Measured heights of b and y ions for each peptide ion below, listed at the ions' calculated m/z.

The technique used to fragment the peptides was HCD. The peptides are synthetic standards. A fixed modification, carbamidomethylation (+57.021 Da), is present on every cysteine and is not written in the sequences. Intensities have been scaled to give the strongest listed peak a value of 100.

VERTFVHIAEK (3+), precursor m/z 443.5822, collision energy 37
[147.113]=38[y1] [229.118]=2[b2]
[276.155]=13[y2] [299.171]=11[y5++]
[347.193]=31[y3] [385.219]=10[b3]
[422.240]=3[y7++] [435.235]=37[b7++]
[460.277]=17[y4] [486.267]=9[b4]
[597.336]=8[y5] [615.336]=6[y10++]
[633.336]=57[b5] [732.404]=100[b6]
[869.463]=25[b7]

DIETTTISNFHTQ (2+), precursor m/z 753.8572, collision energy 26
[147.076]=1[y1] [229.118]=33[b2]
[248.124]=5[y2] [358.161]=25[b3]
[367.167]=2[y6++] [385.183]=17[y3]
[459.209]=17[b4] [474.233]=1[y8++]
[524.757]=3[y9++] [532.251]=11[y4]
[560.256]=3[b5] [575.280]=1[y10++]
[639.802]=4[y11++] [646.294]=18[y5]
[661.304]=5[b6] [733.326]=100[y6]
[774.388]=2[b7] [846.410]=46[y7]
[861.420]=1[b8] [947.458]=54[y8]
[1048.506]=39[y9] [1122.531]=2[b10]
[1149.553]=40[y10] [1259.590]=1[b11]
[1278.596]=18[y11] [1360.638]=1[b12]

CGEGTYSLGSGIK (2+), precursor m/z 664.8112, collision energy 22
[147.113]=13[y1] [218.059]=44[b2]
[260.197]=3[y2] [317.218]=10[y3]
[347.102]=80[b3] [404.123]=15[b4]
[404.250]=5[y4] [461.272]=35[y5]
[505.171]=14[b5] [556.285]=4[y11++]
[574.356]=22[y6] [584.796]=1[y12++]
[661.388]=50[y7] [668.234]=8[b6]
[755.266]=4[b7] [824.451]=63[y8]
[868.351]=5[b8] [925.499]=24[y9]
[982.520]=100[y10] [1012.404]=3[b10]
[1069.426]=1[b11] [1111.563]=30[y11]
[1168.584]=12[y12] [1182.510]=6[b12]

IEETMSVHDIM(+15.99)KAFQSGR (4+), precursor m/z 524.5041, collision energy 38
[175.119]=44[y1] [232.140]=4[y2]
[243.134]=35[b2] [319.172]=30[y3]
[397.219]=5[y7++] [435.884]=4[y11+++]
[447.231]=43[y4] [470.737]=8[y8++]
[541.597]=3[y14+++] [584.793]=9[y10++]
[594.299]=96[y5] [653.322]=35[y11++]
[665.337]=100[y6] [746.372]=14[y13++]
[793.432]=37[y7] [862.416]=5[y15++]
[940.467]=5[y8] [1053.551]=9[y9]
[1168.578]=8[y10]

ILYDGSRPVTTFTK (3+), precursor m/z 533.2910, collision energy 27
[147.113]=1[y1] [227.175]=9[b2]
[248.160]=2[y2] [390.239]=1[b3]
[395.229]=1[y3] [496.277]=1[y4]
[505.266]=1[b4] [518.793]=1[y9++]
[547.304]=11[y10++] [597.324]=1[y5]
[604.817]=13[y11++] [686.349]=100[y12++]
[742.891]=27[y13++] [793.445]=1[y7]

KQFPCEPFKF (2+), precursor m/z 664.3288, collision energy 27
[257.161]=14[b2] [294.181]=34[y2]
[395.681]=2[b6++] [404.229]=52[b3]
[441.250]=4[y3] [444.208]=4[b7++]
[462.718]=6[y7++] [501.282]=2[b4]
[536.252]=3[y8++] [538.302]=37[y4]
[600.281]=4[y9++] [661.313]=5[b5]
[667.345]=4[y5] [790.355]=44[b6]
[827.376]=7[y6] [887.408]=6[b7]
[924.428]=100[y7] [1034.476]=75[b8]
[1071.497]=90[y8] [1162.571]=3[b9]
[1199.555]=30[y9]

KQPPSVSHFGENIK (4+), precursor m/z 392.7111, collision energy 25
[147.113]=30[y1] [257.161]=12[b2]
[260.197]=8[y2] [282.149]=3[y7+++]
[344.182]=2[y9+++] [354.190]=9[y6++]
[354.214]=41[b3] [362.703]=2[b7++]
[374.240]=4[y3] [405.544]=2[y11+++]
[422.719]=20[y7++] [437.895]=7[y12+++]
[451.266]=4[b4] [466.235]=58[y8++]
[503.282]=3[y4] [515.769]=32[y9++]
[538.298]=6[b5] [559.285]=100[y10++]
[560.304]=29[y5] [607.812]=19[y11++]
[707.372]=28[y6] [844.431]=5[y7]
[931.463]=8[y8]

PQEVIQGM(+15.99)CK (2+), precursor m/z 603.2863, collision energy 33
[147.113]=14[y1] [226.119]=100[b2]
[307.143]=22[y2] [355.161]=70[b3]
[454.230]=38[b4] [511.200]=41[y4]
[639.259]=26[y5] [752.343]=51[y6]
[851.411]=30[y7] [980.454]=80[y8]
[1108.513]=17[y9]

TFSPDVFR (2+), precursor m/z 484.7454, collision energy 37
[175.119]=34[y1] [249.123]=35[b2]
[317.171]=29[y5++] [322.187]=14[y2]
[336.155]=4[b3] [360.687]=1[y6++]
[421.256]=82[y3] [536.283]=44[y4]
[633.336]=71[y5] [720.367]=100[y6]
[867.436]=5[y7]